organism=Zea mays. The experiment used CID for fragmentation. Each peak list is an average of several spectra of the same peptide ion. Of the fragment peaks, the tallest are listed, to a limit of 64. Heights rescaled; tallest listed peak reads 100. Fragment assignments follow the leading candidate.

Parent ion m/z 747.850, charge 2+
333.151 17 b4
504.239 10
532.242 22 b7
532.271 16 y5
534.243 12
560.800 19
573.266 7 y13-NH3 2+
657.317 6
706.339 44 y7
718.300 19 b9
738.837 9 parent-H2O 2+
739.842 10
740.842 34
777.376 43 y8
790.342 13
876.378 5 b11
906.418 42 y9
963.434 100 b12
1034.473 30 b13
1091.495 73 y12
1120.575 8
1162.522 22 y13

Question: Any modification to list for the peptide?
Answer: No.

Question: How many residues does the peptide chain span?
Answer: A total of 17 residues.

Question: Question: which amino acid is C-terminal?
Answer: Arginine, i.e. R.

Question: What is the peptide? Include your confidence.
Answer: FGGAAGAGEASSAASQR
Estimated confidence: 99%
Next best: none

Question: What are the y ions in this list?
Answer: y5, y7, y8, y9, y12 and y13.

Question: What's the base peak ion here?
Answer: It is b12 at m/z 963.434: the first 12 residues (FGGAAGAGEASS), charge 1+.

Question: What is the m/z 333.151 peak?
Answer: m/z 333.151 is assigned as b4, that is, the first 4 residues (FGGA), charge 1+.

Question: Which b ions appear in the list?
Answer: b4, b7, b9, b11, b12 and b13.